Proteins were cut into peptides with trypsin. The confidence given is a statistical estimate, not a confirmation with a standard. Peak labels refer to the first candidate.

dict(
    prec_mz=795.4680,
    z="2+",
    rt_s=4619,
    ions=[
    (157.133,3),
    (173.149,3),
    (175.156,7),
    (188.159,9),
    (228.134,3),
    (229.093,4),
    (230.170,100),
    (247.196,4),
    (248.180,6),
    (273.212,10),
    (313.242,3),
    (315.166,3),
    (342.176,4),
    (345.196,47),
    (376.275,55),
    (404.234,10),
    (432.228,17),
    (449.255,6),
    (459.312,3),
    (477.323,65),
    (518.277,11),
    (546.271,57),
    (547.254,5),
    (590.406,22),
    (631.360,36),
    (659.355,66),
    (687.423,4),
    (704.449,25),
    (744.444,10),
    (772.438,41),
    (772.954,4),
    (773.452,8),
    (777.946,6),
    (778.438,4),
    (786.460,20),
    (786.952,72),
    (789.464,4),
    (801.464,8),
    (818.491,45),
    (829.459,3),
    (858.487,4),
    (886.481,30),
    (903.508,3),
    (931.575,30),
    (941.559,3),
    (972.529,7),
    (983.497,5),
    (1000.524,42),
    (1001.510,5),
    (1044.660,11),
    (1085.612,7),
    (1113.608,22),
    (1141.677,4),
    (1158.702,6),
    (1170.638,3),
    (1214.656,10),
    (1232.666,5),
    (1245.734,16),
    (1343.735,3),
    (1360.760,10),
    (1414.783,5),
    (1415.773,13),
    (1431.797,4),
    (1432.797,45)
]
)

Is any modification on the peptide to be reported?
Yes. Present: a TMT 6/10/11-plex tag on the N-terminus and a TMT 6/10/11-plex tag on K10.

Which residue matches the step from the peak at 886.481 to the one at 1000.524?
The gap comes to 114.043. The residue that fits is asparagine (N), residue mass 114.043.

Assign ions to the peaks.
376.275 (y1 +K[TMT6plex]), 477.323 (y2 +T), 590.406 (y3 +I), 704.449 (y4 +N), 818.491 (y5 +N), 931.575 (y6 +L), 1044.660 (y7 +L), 1158.702 (y8 +N), 1245.734 (y9 +S), 345.196 (b1 +[TMT6plex]-D), 432.228 (b2 +S), 546.271 (b3 +N), 659.355 (b4 +L), 772.438 (b5 +L), 886.481 (b6 +N), 1000.524 (b7 +N), 1113.608 (b8 +I), 1214.656 (b9 +T), 459.312 (y2-18), 687.423 (y4-17), 801.464 (y5-17), 1141.677 (y8-17), 983.497 (b7-17), 404.234 (a2), 518.277 (a3), 631.360 (a4), 744.444 (a5), 858.487 (a6), 972.529 (a7), 1085.612 (a8), 786.460 (precursor-18(2+)), 786.952 (precursor-17(2+)), 228.134 (int. NL), 229.093 (int. NN), 315.166 (int. SNL), 342.176 (int. LNN), 230.170 (cleaved tag)

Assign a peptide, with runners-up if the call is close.
1. [TMT6plex]-DSNLLNNITK[TMT6plex] (confidence 99%)

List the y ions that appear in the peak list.
y1, y2, y3, y4, y5, y6, y7, y8 and y9.

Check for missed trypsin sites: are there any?
No site was missed.

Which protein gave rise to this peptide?
Cytoadherence-linked asexual protein 3.2 (CLAG3.2, A0A1W6IZK1), residues 534 to 543 (not unique: other genes encoding it, 1).